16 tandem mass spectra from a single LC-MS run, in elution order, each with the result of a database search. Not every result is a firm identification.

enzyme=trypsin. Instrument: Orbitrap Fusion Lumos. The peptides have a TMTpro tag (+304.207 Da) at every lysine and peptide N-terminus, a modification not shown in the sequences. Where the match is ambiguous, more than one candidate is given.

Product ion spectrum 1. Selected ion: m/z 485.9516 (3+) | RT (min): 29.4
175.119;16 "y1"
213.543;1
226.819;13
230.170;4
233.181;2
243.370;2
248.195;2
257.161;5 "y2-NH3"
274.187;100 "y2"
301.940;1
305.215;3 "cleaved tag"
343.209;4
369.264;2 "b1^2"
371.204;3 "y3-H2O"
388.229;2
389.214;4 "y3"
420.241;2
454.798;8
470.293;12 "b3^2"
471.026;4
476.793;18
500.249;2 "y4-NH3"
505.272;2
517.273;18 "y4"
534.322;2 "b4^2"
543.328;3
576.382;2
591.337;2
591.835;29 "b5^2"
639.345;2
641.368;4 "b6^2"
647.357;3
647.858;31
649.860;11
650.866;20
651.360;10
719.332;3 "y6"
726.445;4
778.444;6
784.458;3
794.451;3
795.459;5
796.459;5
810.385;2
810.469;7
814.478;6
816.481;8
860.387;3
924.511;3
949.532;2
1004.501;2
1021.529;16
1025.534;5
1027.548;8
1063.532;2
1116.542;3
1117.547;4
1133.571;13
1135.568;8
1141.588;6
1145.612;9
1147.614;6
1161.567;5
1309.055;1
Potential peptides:
- KSDQN[Deamidated]VR (98%)
Monoisotopic mass: 1454.8338 Da | Measured neutral mass: 1454.833 Da

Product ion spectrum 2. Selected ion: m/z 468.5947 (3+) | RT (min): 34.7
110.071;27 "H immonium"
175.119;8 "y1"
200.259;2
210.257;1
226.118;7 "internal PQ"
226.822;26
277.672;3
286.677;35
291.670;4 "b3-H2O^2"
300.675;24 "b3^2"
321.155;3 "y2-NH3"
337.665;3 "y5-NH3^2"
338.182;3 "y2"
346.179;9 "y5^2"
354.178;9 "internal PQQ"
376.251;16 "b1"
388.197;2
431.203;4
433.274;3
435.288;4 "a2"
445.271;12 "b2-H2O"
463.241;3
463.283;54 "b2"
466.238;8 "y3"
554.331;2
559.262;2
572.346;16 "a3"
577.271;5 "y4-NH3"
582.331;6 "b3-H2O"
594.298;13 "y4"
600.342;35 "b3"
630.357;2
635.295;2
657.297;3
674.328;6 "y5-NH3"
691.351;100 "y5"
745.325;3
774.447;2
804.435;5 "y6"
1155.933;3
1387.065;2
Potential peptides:
- ASHIPQQYR (99%)
Monoisotopic mass: 1402.7642 Da | Measured neutral mass: 1402.762 Da

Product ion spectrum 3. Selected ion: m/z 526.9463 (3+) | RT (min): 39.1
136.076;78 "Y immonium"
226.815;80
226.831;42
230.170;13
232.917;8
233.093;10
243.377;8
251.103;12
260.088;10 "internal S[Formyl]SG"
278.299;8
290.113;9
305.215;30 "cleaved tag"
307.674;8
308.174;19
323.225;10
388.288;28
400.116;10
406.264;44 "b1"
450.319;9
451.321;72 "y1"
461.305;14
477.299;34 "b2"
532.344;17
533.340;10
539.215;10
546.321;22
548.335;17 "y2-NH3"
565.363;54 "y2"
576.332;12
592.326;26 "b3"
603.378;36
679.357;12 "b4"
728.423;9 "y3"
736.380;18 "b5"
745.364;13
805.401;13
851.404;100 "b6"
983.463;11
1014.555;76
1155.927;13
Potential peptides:
- TAS[Formyl]SGDYNK (75%)
- TASS[Formyl]GDYNK (15%)
Positional isomers that this scan does not fully resolve.
Measured neutral mass: 1577.817 Da

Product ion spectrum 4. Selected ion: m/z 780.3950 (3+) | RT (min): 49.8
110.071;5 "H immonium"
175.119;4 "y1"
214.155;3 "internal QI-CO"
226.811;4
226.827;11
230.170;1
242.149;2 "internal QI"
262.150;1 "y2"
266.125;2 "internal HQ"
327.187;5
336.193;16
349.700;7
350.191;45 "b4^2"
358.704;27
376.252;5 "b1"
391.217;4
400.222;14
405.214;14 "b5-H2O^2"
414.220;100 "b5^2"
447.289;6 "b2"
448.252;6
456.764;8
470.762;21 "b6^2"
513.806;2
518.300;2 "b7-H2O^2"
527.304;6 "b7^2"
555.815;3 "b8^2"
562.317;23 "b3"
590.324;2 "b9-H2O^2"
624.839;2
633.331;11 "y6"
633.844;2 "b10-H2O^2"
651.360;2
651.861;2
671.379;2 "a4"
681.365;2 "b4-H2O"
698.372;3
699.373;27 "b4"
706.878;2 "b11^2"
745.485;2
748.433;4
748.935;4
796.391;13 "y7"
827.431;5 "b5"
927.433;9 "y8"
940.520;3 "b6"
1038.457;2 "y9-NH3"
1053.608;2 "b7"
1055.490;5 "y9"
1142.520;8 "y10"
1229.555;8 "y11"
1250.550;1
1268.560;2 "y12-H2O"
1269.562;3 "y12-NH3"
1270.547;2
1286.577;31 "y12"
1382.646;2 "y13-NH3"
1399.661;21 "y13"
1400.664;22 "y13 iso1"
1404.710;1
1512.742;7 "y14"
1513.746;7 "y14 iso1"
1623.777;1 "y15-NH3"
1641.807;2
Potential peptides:
- AAN[Deamidated]HQIIGSSQMYATAQSR (99%)
Monoisotopic mass: 2338.1660 Da | Measured neutral mass: 2338.163 Da

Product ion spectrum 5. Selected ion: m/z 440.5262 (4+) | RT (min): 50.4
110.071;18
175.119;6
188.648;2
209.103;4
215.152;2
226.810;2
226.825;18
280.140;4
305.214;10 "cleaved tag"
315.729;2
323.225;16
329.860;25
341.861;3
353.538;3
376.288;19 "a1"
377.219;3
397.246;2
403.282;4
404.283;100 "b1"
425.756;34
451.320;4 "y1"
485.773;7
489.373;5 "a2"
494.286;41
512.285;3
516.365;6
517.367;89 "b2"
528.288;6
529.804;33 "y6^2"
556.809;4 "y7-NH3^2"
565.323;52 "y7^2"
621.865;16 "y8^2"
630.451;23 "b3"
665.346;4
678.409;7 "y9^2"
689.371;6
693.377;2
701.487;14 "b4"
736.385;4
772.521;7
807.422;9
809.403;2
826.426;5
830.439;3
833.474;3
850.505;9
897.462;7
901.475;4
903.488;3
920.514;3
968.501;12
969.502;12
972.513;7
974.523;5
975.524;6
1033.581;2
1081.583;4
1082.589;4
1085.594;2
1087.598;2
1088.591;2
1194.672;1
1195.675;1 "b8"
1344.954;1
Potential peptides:
- VILAETEILK, carrying a sodium ion in place of a proton (+21.982 Da) at an undetermined site (90%)
Measured neutral mass: 1758.076 Da

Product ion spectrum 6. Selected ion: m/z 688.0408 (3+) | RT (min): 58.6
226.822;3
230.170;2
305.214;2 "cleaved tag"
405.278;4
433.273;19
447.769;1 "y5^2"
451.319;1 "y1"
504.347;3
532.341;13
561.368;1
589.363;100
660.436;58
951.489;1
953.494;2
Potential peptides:
- SQFASDLDDATRK (60%)
Measured neutral mass: 2061.101 Da

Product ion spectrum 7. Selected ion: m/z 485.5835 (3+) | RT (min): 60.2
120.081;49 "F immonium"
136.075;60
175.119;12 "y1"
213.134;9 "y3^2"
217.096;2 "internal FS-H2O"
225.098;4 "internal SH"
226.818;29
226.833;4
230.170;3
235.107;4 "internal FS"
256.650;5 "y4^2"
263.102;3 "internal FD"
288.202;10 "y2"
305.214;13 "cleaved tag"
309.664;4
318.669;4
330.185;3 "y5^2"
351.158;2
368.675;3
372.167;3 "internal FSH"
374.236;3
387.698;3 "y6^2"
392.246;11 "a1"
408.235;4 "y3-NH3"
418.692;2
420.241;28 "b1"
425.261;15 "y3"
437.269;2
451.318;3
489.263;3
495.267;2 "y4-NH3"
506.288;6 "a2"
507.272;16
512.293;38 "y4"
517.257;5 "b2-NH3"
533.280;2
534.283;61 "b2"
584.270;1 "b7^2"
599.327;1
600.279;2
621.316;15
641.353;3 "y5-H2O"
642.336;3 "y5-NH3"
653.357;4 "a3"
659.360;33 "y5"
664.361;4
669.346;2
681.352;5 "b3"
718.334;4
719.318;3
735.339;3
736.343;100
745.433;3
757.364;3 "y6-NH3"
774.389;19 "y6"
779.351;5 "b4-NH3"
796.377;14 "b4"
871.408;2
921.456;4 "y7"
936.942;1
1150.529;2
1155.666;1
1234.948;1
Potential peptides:
- N[Deamidated]NFDFSHLR (95%)
Monoisotopic mass: 1453.7275 Da | Measured neutral mass: 1453.729 Da

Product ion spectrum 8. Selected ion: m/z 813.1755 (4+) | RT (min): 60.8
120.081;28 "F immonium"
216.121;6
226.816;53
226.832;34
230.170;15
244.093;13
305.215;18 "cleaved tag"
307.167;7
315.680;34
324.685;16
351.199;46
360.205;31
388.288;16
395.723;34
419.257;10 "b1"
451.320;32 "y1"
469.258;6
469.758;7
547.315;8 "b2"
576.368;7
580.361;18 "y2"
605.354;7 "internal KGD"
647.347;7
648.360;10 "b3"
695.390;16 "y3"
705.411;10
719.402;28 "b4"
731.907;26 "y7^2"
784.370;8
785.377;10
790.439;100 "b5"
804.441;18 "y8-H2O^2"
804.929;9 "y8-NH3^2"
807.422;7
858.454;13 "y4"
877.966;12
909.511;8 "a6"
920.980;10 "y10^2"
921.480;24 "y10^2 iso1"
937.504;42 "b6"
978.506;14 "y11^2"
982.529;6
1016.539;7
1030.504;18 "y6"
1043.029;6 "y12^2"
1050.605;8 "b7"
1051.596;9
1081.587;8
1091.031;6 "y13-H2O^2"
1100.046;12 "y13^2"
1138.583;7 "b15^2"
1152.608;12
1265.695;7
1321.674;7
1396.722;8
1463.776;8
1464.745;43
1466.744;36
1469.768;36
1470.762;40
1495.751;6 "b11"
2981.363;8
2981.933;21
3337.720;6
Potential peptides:
- NQTAAFINEN[Deamidated]SQYKGDYDEK at M+1 (45%)
- NQTAAFINENSQYKGDYDEK at M+2 (25%)
- NQTAAFINENSQ[Deamidated]YKGDYDEK at M+1 (20%)
The 1 Da shift has two readings: isotope or deamidation.
Measured neutral mass: 3248.673 Da (M+1 peak)

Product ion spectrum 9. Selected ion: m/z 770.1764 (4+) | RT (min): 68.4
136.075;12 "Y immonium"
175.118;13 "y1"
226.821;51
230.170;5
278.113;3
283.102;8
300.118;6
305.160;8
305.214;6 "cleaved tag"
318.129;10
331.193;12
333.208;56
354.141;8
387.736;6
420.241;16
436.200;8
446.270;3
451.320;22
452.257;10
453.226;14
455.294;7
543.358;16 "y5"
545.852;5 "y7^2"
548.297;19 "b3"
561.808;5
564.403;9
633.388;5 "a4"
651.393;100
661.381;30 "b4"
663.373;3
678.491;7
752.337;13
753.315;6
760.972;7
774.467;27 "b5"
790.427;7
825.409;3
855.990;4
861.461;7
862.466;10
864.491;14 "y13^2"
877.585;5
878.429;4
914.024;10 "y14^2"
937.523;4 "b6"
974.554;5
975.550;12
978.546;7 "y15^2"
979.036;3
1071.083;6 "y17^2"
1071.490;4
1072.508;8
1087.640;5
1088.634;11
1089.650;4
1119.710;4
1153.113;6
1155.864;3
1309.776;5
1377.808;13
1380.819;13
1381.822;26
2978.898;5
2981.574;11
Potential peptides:
- GGEIIYNAEVSGLNEHKN[Deamidated]GVVIR (90%)
Monoisotopic mass: 3076.6802 Da | Measured neutral mass: 3076.676 Da

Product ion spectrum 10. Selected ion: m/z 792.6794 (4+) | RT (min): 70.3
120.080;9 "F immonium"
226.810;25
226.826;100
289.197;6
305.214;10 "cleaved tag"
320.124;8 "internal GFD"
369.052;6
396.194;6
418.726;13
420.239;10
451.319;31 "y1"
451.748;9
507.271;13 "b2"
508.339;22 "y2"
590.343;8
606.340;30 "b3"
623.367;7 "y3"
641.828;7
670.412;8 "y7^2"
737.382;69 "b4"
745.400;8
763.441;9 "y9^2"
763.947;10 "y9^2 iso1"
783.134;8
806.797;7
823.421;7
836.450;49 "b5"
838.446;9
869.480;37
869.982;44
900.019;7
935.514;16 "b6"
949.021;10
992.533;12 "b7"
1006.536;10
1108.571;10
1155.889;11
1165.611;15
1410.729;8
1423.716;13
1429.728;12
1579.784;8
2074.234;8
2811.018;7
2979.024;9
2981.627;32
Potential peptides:
- SDVMVVGFDGTP[Oxidation]DGEKAVNDGK at M+2 (90%)
Monoisotopic mass: 3164.6481 Da | Measured neutral mass: 3166.688 Da (M+2 peak)

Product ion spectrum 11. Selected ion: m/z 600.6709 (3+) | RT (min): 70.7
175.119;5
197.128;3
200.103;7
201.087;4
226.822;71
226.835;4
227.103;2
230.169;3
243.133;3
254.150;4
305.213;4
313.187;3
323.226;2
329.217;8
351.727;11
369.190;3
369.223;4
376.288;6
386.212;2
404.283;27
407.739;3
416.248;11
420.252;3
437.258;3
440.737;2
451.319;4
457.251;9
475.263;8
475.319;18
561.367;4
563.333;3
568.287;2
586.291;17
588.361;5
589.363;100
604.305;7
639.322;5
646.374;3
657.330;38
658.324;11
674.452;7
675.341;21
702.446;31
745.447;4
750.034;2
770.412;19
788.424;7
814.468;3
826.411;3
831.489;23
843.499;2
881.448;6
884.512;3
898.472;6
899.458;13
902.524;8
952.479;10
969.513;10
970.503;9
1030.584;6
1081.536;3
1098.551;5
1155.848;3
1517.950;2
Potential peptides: no confident match
Measured neutral mass: 1798.991 Da

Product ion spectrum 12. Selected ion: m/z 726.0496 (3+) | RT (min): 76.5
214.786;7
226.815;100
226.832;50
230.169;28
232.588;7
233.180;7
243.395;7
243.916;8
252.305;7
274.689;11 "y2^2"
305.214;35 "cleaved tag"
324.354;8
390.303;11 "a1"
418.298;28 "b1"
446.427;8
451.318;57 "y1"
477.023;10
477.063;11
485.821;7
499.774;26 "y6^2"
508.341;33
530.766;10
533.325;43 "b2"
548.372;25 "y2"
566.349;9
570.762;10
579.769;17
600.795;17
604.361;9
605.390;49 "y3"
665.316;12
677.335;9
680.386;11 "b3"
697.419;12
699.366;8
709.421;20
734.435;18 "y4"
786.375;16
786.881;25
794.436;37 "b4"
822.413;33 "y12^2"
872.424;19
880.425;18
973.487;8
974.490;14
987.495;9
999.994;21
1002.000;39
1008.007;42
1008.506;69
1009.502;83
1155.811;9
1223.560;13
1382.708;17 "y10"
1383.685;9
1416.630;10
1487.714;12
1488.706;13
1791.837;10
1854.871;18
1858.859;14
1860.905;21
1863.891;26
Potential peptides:
- LDFNPATDELEGPK with a sodium ion in place of a proton (+21.982 Da); the site is not settled (90%)
Measured neutral mass: 2175.127 Da

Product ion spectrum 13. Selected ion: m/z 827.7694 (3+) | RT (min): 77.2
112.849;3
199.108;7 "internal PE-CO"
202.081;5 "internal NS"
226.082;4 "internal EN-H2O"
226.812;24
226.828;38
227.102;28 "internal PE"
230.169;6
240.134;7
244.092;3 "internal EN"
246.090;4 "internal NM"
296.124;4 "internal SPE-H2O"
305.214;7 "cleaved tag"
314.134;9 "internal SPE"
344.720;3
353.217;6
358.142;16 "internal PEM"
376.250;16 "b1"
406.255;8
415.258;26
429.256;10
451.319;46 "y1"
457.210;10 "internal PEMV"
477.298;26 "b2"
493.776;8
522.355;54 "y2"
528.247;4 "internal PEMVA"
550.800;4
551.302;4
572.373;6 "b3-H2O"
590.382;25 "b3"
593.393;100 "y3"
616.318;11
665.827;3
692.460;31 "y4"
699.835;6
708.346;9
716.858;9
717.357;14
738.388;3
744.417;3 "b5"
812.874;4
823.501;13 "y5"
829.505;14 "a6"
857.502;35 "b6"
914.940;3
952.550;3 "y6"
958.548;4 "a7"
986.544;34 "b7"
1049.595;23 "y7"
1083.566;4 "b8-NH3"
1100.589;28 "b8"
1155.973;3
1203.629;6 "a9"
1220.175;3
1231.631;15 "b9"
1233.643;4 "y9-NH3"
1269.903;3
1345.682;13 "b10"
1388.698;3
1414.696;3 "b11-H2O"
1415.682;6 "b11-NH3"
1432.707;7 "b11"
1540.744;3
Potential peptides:
- ATID[Dehydrated]GLENMNSPEMVAAK (85%)
Monoisotopic mass: 2480.2900 Da | Measured neutral mass: 2480.286 Da

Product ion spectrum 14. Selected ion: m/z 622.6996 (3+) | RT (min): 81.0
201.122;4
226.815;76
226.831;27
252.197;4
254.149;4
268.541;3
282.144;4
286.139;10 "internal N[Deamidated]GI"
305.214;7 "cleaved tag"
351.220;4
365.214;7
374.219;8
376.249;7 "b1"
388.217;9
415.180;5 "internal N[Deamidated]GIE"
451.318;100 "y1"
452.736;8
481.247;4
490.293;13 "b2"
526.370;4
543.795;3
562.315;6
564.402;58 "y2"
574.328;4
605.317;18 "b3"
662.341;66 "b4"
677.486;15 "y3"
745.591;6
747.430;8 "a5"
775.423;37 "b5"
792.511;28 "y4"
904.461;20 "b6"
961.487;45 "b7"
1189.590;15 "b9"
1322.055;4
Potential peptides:
- ANN[Deamidated]GIEGIDLLK (98%)
Monoisotopic mass: 1865.0755 Da | Measured neutral mass: 1865.077 Da

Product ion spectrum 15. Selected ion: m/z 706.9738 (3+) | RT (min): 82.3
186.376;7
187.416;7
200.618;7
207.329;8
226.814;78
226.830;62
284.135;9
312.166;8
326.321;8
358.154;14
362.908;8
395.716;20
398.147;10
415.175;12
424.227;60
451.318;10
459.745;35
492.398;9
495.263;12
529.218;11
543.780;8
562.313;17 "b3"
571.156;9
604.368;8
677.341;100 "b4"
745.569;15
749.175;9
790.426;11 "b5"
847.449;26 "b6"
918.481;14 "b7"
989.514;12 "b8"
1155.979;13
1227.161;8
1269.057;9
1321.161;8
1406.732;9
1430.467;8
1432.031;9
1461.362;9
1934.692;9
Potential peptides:
- DAADLGAAGGMGGMGGMGGMM (90%)
Monoisotopic mass: 2117.8997 Da | Measured neutral mass: 2117.900 Da

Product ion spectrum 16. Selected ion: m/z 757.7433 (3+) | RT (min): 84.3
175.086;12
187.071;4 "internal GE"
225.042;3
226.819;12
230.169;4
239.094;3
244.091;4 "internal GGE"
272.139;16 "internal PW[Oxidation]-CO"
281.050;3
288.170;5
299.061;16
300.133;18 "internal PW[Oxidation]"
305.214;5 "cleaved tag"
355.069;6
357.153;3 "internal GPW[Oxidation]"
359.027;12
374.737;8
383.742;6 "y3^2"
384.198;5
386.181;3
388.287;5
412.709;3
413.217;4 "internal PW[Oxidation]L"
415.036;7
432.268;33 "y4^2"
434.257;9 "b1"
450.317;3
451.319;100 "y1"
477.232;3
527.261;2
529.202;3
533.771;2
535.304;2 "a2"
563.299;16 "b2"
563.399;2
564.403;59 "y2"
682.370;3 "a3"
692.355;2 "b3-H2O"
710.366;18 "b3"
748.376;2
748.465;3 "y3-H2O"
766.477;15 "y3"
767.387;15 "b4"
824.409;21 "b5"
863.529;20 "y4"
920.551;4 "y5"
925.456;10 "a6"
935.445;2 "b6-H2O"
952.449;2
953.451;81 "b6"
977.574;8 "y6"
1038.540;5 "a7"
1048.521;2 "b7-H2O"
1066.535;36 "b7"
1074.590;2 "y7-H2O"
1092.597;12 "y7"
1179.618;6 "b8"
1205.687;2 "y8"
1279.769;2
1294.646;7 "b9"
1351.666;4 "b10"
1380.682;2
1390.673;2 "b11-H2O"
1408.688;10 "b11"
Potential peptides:
- EEFGGELIDGGPW[Oxidation]LK (90%)
Monoisotopic mass: 2270.2080 Da | Measured neutral mass: 2270.208 Da